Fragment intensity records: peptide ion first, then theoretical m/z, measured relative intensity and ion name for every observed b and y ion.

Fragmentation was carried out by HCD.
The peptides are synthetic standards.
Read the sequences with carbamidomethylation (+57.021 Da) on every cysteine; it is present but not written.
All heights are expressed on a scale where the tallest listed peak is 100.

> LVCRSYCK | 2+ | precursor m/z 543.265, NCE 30
147.113(62) (y1)
213.160(25) (b2)
307.143(37) (y2)
357.174(5) (y5++)
437.189(31) (y6++)
486.723(55) (y7++)
529.292(12) (b4)
557.239(8) (y4)
616.324(11) (b5)
779.387(53) (b6)
873.371(100) (y6)
939.418(38) (b7)
972.439(28) (y7)

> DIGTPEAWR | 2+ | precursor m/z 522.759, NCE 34
175.119(13) (y1)
229.118(31) (b2)
286.140(17) (b3)
329.669(18) (y5++)
361.198(4) (y2)
387.187(7) (b4)
432.235(20) (y3)
561.278(11) (y4)
658.331(100) (y5)
759.378(7) (y6)
816.400(88) (y7)

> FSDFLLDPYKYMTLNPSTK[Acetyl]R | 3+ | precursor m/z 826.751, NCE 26
175.119(2) (y1)
235.108(3) (b2)
315.682(28) (y5++)
350.135(9) (b3)
372.704(4) (y6++)
446.272(3) (y3)
497.203(4) (b4)
533.304(3) (y4)
610.287(9) (b5)
630.357(100) (y5)
723.371(13) (b6)
744.400(42) (y6)
811.384(9) (b13++)
820.927(24) (y13++)
838.398(12) (b7)
857.484(14) (y7)
878.440(16) (y14++)
934.982(13) (y15++)
958.532(20) (y8)
991.524(11) (y16++)
1065.059(10) (y17++)
1122.572(14) (y18++)
1252.635(4) (y10)
1621.761(9) (b13)

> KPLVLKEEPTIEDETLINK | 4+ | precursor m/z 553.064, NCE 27
131.081(6) (y2++)
147.113(17) (y1)
226.155(6) (b2)
244.166(6) (y4++)
261.156(43) (y2)
294.689(9) (y5++)
339.239(4) (b3)
374.240(62) (y3)
416.724(3) (y7++)
438.307(16) (b4)
459.938(3) (b12+++)
469.289(13) (b8++)
481.245(4) (y8++)
487.324(51) (y4)
517.816(6) (b9++)
551.392(16) (b5)
568.340(100) (b10++)
574.977(3) (b15+++)
588.372(74) (y5)
624.882(75) (b11++)
679.487(3) (b6)
688.381(3) (b18+++)
689.403(36) (b12++)
701.359(4) (y12++)
717.414(25) (y6)
746.917(68) (b13++)
811.438(35) (b14++)
832.441(51) (y7)
861.962(22) (b15++)
918.504(7) (b16++)
937.572(10) (b8)
961.484(25) (y8)

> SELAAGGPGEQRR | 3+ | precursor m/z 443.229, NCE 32
175.119(8) (y1)
217.082(42) (b2)
230.143(3) (y3++)
330.166(8) (b3)
371.701(5) (y6++)
400.212(6) (y7++)
401.203(2) (b4)
428.723(30) (y8++)
459.279(4) (y3)
464.241(61) (y9++)
499.760(100) (y10++)
556.302(88) (y11++)
620.823(4) (y12++)
856.438(2) (y8)